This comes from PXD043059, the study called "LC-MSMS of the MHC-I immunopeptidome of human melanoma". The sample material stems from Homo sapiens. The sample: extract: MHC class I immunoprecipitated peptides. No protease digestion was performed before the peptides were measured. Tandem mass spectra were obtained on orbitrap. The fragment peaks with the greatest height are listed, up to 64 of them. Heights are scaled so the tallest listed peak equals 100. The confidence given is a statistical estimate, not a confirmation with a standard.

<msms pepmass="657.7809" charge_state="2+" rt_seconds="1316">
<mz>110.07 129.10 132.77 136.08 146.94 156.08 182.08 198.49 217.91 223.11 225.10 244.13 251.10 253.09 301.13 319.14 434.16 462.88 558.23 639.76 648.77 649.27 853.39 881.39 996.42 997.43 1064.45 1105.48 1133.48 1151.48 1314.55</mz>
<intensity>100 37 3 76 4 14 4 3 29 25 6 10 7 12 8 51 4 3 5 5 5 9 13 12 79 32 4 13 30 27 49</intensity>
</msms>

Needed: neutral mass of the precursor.
Applying (m/z − 1.00728) × 2 yields 1313.547 Da.

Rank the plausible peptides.
YSSYRSHDHY
Probability correct: 0.99

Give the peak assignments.
136.08  immonium Y
182.08  y1
223.11  a2
225.10  internal SH
251.10  b2
253.09  internal HD
301.13  y2-H2O
319.14  y2
434.16  y3
558.23  b9-H2O++
648.77  prec-H2O++
649.27  prec-NH3++
853.39  a7
881.39  b7
996.42  b8
1064.45  y8
1105.48  a9
1133.48  b9
1151.48  y9
1314.55  prec

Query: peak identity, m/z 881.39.
m/z 881.39 is b7: the first 7 residues (YSSYRSH), charge 1+.

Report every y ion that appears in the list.
y1, y2, y3, y8 and y9.